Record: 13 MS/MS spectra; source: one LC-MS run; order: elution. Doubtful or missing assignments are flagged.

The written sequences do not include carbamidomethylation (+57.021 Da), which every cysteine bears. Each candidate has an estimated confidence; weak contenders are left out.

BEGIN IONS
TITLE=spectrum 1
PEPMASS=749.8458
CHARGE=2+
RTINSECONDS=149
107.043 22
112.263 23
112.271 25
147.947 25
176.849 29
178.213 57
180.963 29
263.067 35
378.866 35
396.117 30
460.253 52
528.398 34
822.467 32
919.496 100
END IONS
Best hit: M(+15.99)DDREDLVYQAK (0.60)
Measured neutral mass: 1497.677 Da
Fragment assignments:
- 263.067: b_2

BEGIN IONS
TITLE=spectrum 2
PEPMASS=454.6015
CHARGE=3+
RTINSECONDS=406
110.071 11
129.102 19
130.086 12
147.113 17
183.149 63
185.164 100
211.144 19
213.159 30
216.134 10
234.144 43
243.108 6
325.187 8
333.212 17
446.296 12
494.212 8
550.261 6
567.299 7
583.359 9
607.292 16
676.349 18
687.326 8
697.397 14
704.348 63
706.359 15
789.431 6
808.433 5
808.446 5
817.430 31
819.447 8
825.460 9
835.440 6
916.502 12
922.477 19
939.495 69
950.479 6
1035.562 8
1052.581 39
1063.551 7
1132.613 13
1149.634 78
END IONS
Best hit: LVPLNQNHLVSK (0.99)
Measured neutral mass: 1360.783 Da
Fragment assignments:
- 185.164: a_2
- 1149.634: y_10
- 939.495: y_8
- 704.348: internal PLNQNH
- 183.149: internal PL-CO
- 234.144: y_2
- 1052.581: y_9
- 213.159: b_2
- 922.477: y_8-NH3
- 129.102: y_1-H2O
- 211.144: internal PL
- 147.113: y_1
- 333.212: y_3
- 697.397: y_6
- 1132.613: y_10-NH3
- 446.296: y_4
- 916.502: b_8
- 130.086: y_1-NH3
- 110.071: imm H
- 216.134: y_2-H2O
- 583.359: y_5
- 825.460: y_7
- 325.187: internal PLN
- 494.212: internal NQNH
- 1035.562: y_9-NH3
- 243.108: internal NQ
- 808.433: y_7-NH3

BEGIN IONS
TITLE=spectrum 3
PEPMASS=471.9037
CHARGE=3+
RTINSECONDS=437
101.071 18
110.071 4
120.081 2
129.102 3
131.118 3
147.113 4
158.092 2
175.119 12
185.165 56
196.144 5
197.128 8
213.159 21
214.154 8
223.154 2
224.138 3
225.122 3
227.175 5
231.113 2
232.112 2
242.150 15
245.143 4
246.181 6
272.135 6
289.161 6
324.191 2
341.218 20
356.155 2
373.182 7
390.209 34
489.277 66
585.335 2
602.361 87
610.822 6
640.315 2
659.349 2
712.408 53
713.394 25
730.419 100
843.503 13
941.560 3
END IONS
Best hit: PAIMTM(+15.99)LADHAAR (0.35) or PAIM(+15.99)TMLADHAAR (0.15)
Measured neutral mass: 1412.689 Da
Fragment assignments (first sequence):
- 175.119: y_1
- 110.071: imm H
- 640.315: y_6
- 158.092: y_1-NH3

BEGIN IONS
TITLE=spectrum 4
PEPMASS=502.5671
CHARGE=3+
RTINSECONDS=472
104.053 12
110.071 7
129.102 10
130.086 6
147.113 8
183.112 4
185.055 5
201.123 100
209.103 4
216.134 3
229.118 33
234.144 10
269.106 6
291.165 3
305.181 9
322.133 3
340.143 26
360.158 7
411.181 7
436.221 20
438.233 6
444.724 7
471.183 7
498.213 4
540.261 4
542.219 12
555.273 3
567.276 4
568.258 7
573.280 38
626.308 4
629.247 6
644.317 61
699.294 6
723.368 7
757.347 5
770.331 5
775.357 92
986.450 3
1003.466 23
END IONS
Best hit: DDSNHTIGVEFGSK (0.90)
Measured neutral mass: 1504.679 Da
Fragment assignments:
- 234.144: y_2
- 129.102: y_1-H2O
- 147.113: y_1
- 110.071: imm H
- 723.368: y_7
- 130.086: y_1-NH3
- 438.233: y_4
- 567.276: y_5
- 291.165: y_3
- 216.134: y_2-H2O

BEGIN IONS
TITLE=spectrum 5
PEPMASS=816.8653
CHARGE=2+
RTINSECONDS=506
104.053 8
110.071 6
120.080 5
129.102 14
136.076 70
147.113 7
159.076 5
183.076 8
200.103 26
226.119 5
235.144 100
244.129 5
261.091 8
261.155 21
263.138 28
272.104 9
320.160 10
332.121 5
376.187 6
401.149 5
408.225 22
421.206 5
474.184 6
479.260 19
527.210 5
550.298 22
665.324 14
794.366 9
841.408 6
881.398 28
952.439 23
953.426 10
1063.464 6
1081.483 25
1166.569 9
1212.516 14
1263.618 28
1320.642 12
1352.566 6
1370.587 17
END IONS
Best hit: YVGTMEASEDAAFNK (0.99)
Measured neutral mass: 1631.716 Da
Fragment assignments:
- 235.144: a_2
- 136.076: imm Y
- 263.138: b_2
- 881.398: y_8
- 1081.483: y_10
- 952.439: y_9
- 408.225: y_3
- 550.298: y_5
- 261.155: y_2
- 479.260: y_4
- 1370.587: y_13
- 665.324: y_6
- 1212.516: y_11
- 129.102: y_1-H2O
- 320.160: b_3
- 794.366: y_7
- 104.053: imm M
- 261.091: internal ME
- 147.113: y_1
- 1063.464: y_10-H2O
- 1352.566: y_13-H2O
- 421.206: b_4
- 244.129: y_2-NH3
- 159.076: internal GT
- 120.080: imm F
Likely co-fragmented peptide: AQIGPPEVHLEAEDK (2+), giving b_2 200.103, y_7 841.408, y_10 1166.569, y_11 1263.618, y_12 1320.642

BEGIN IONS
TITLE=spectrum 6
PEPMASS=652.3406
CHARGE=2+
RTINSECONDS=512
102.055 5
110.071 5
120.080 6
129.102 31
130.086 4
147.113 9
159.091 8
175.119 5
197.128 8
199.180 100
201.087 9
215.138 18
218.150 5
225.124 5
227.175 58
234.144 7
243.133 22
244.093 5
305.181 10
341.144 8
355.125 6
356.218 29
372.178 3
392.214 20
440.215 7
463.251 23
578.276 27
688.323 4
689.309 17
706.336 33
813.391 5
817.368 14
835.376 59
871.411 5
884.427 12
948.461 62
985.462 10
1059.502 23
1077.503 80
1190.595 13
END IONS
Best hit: LLELEQDASSAK (0.99)
Measured neutral mass: 1302.667 Da
Fragment assignments:
- 199.180: a_2
- 1077.503: y_10
- 948.461: y_9
- 835.376: y_8
- 227.175: b_2
- 706.336: y_7
- 129.102: y_1-H2O
- 356.218: b_3
- 578.276: y_6
- 1059.502: y_10-H2O
- 463.251: y_5
- 243.133: internal LE
- 392.214: y_4
- 215.138: internal LE-CO
- 689.309: y_7-NH3
- 817.368: y_8-H2O
- 1190.595: y_11
- 305.181: y_3
- 147.113: y_1
- 244.093: internal QD
- 102.055: imm E
- 225.124: internal LE-H2O
- 218.150: y_2
- 688.323: y_7-H2O
- 130.086: y_1-NH3
- 372.178: internal ELE

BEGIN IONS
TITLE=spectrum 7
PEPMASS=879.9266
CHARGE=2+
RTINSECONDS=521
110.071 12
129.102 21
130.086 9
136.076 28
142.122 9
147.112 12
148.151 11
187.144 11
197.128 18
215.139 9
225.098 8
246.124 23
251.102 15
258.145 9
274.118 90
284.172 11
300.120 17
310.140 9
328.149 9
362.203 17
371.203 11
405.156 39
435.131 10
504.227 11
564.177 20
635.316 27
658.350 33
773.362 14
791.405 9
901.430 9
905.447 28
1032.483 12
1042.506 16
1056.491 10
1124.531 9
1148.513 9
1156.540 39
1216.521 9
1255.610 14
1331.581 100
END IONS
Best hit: SWMVVNHNGVCLSQK (0.99)
Measured neutral mass: 1757.839 Da
Fragment assignments:
- 274.118: b_2
- 405.156: b_3
- 1156.540: y_10
- 905.447: y_8
- 635.316: y_5
- 246.124: a_2
- 129.102: y_1-H2O
- 362.203: y_3
- 1042.506: y_9
- 1255.610: y_11
- 147.112: y_1
- 110.071: imm H
- 504.227: b_4
- 130.086: y_1-NH3
- 791.405: y_7
- 1124.531: b_10
- 258.145: y_2-NH3

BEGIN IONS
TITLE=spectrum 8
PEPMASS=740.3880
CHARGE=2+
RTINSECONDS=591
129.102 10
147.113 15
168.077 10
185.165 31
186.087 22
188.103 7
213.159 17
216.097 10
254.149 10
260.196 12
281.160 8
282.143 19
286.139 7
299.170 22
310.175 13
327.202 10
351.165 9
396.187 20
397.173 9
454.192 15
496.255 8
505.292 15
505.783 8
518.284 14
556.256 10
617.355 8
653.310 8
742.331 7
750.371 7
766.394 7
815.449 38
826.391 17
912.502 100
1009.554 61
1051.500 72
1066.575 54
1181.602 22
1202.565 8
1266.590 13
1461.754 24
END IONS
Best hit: QGLDGPPPTVEELK (0.99)
Measured neutral mass: 1478.761 Da
Fragment assignments:
- 912.502: y_8
- 1009.554: y_9
- 1066.575: y_10
- 815.449: y_7
- 1181.602: y_11
- 186.087: b_2
- 299.170: b_3
- 396.187: b_4-H2O
- 282.143: b_3-NH3
- 147.113: y_1
- 454.192: b_5-NH3
- 518.284: y_4
- 260.196: y_2
- 556.256: internal PTVEE
- 129.102: y_1-H2O
- 168.077: b_2-H2O
- 397.173: b_4-NH3
- 653.310: internal PPTVEE
- 1202.565: b_12-H2O
- 617.355: y_5
- 281.160: b_3-H2O
- 286.139: internal GLD

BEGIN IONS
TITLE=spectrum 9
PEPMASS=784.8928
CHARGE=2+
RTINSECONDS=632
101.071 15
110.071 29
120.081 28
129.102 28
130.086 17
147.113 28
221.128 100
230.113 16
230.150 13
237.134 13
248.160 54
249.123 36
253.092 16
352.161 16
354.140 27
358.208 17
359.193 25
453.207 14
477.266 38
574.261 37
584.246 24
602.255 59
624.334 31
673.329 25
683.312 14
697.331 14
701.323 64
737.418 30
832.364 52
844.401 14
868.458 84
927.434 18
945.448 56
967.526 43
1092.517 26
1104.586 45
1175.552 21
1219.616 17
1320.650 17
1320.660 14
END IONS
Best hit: TFTDHVMLFTQTK (0.99)
Measured neutral mass: 1567.771 Da
Fragment assignments:
- 221.128: a_2
- 868.458: y_7
- 701.323: b_6
- 602.255: b_5
- 945.448: b_8
- 248.160: y_2
- 832.364: b_7
- 1104.586: y_9
- 967.526: y_8
- 477.266: y_4
- 574.261: a_5
- 249.123: b_2
- 624.334: y_5
- 737.418: y_6
- 110.071: imm H
- 129.102: y_1-H2O
- 120.081: imm F
- 147.113: y_1
- 354.140: internal TDH
- 1092.517: b_9
- 673.329: a_6
- 359.193: y_3-NH3
- 584.246: b_5-H2O
- 1175.552: b_10-H2O
- 927.434: b_8-H2O
- 130.086: y_1-NH3
- 1219.616: y_10
- 358.208: y_3-H2O
- 253.092: internal DH
- 352.161: internal DHV
- 230.113: internal TQ
- 101.071: imm Q
- 453.207: internal TDHV
- 1320.660: y_11
- 683.312: b_6-H2O
- 230.150: y_2-H2O
- 237.134: internal HV

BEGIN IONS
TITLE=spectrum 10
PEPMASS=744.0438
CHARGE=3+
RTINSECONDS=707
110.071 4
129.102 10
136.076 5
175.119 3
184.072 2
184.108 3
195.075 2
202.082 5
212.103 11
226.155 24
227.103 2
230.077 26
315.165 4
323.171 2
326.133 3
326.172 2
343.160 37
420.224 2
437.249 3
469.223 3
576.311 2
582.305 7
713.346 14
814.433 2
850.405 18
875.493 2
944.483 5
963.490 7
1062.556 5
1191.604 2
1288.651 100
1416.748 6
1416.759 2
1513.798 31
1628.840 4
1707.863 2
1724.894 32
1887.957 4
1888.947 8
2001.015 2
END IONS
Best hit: NDLYPNPKPEVLHMIYMR (0.99)
Measured neutral mass: 2229.110 Da
Fragment assignments:
- 1288.651: y_10
- 343.160: b_3
- 1724.894: y_14
- 1513.798: y_12
- 230.077: b_2
- 226.155: internal PK
- 850.405: y_6
- 713.346: y_5
- 212.103: internal PN
- 1888.947: y_15 isotope
- 963.490: y_7
- 582.305: y_4
- 1416.748: y_11
- 1062.556: y_8
- 136.076: imm Y
- 202.082: a_2
- 944.483: y_15++
- 110.071: imm H
- 315.165: a_3
- 1887.957: y_15
- 175.119: y_1
- 469.223: y_3
- 437.249: internal PNPK
- 184.108: internal PN-CO
- 326.133: b_3-NH3
- 1707.863: y_14-NH3
- 1191.604: y_9
- 326.172: internal PEV
- 227.103: internal PE
- 576.311: internal PEVLH

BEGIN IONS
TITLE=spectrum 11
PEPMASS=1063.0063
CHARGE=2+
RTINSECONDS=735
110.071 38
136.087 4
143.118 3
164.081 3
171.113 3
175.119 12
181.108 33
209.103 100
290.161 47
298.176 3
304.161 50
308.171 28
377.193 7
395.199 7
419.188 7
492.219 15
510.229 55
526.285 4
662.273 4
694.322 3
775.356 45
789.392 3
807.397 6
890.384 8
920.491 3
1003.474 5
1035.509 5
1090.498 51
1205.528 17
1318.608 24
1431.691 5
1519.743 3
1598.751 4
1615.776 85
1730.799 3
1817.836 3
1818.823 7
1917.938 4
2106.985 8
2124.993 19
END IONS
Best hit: HAVSDPSILDSLDLNEDER (0.99)
Measured neutral mass: 2123.998 Da
Fragment assignments:
- 209.103: b_2
- 1615.776: y_14
- 510.229: b_5
- 1090.498: y_9
- 304.161: y_2
- 290.161: b_3-H2O
- 775.356: y_6
- 110.071: imm H
- 181.108: a_2
- 308.171: b_3
- 1318.608: y_11
- 2124.993: precursor
- 1205.528: y_10
- 492.219: b_5-H2O
- 175.119: y_1
- 890.384: y_7
- 377.193: b_4-H2O
- 395.199: b_4
- 419.188: y_3
- 807.397: b_8
- 1003.474: y_8
- 1431.691: y_12
- 1035.509: b_10
- 662.273: y_5
- 1598.751: y_14-NH3
- 526.285: internal PSILD
- 1730.799: y_15
- 143.118: internal AV-CO
- 1817.836: y_16
- 789.392: b_15++
- 171.113: internal AV
- 298.176: internal PSI

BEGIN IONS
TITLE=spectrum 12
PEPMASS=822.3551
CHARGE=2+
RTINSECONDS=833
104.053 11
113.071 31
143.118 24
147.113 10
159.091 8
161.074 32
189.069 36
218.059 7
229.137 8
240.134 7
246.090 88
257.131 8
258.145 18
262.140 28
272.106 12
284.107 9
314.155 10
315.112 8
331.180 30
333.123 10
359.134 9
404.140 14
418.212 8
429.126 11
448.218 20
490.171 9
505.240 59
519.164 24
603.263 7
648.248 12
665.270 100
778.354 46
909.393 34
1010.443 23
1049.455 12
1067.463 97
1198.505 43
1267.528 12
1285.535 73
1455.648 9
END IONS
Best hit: GMGLSMGTMICGWDK (0.99)
Measured neutral mass: 1642.696 Da
Fragment assignments:
- 665.270: y_5
- 1067.463: y_9
- 246.090: b_3
- 1285.535: y_11
- 505.240: y_4
- 778.354: y_6
- 1198.505: y_10
- 189.069: b_2
- 909.393: y_7
- 161.074: a_2
- 262.140: y_2
- 519.164: internal CGWD
- 1010.443: y_8
- 448.218: y_3
- 258.145: internal GLS
- 404.140: internal CGW
- 1049.455: y_9-H2O
- 648.248: y_5-NH3
- 1267.528: y_11-H2O
- 104.053: imm M
- 147.113: y_1
- 359.134: internal GWD
- 1455.648: y_13
- 159.091: imm W
- 240.134: internal GLS-H2O
- 218.059: internal CG

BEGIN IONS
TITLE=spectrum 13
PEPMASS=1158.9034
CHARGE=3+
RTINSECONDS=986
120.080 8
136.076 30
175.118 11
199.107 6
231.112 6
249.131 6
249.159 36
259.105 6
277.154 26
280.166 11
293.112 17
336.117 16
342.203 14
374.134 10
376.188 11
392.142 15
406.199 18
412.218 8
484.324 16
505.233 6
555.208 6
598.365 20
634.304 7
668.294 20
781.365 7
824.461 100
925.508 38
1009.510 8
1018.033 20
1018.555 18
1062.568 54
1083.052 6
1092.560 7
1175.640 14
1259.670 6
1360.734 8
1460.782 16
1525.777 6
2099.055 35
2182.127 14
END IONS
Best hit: LYEFDLIDGYFPTVNYTTM(+15.99)IHTPENPVIR (0.90)
Measured neutral mass: 3473.688 Da
Fragment assignments:
- 824.461: y_7
- 1062.568: y_9
- 925.508: y_8
- 249.159: a_2
- 2099.055: y_18
- 136.076: imm Y
- 277.154: b_2
- 598.365: y_5
- 668.294: b_5
- 406.199: b_3
- 293.112: internal YE
- 1460.782: y_13-CH4SO
- 484.324: y_4
- 336.117: internal DGY
- 392.142: internal EFD
- 1175.640: y_10
- 2182.127: y_19-CH4SO
- 342.203: internal DLI
- 376.188: internal FDL
- 175.118: y_1
- 374.134: internal EFD-H2O
- 412.218: internal PTVN
- 120.080: imm F
- 555.208: internal YEFD
- 199.107: internal PT

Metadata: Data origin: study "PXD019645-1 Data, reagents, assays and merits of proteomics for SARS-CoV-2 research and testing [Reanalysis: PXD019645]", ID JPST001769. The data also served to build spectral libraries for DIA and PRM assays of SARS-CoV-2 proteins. The protein sample was treated with trypsin for digestion. Tandem mass spectra were obtained on Orbitrap Fusion Lumos.